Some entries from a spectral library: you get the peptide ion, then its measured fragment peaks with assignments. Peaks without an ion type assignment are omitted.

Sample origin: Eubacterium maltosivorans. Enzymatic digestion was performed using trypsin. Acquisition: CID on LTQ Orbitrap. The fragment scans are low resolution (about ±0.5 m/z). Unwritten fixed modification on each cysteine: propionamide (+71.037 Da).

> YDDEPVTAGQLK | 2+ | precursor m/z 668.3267
(445.38 12%) (y4)
(462.71 8%) (y9-H2O++)
(523.11 43%) (b4)
(524.16 13%) (b4 13C)
(617.45 14%) (y6)
(659.41 40%) (prec-H2O++)
(698.32 8%) (y7-H2O)
(813.34 100%) (y8)
(814.50 30%) (y8 13C)
(873.55 9%) (b8-H2O)
(891.43 9%) (b8)
(942.53 12%) (y9)
(1057.40 24%) (y10)
(1189.53 10%) (b11)
Conf.: 99%

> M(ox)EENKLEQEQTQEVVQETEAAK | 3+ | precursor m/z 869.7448
(752.93 39%) (b12++)
(761.43 23%) (b6)
(776.35 74%) (y7)
(808.50 32%) (b13-H2O++)
(817.44 100%) (b13++)
(859.36 26%) (y15++)
(890.47 34%) (b7)
(907.65 30%) (b15-H2O++)
(916.52 74%) (b15++)
(980.27 47%) (b16++ or y17++)
(1018.57 26%) (b8)
(1095.60 31%) (b18++)
(1160.14 67%) (b19++)
(1186.68 31%) (b20-H2O++)
(1195.69 63%) (b20++)
Conf.: 99%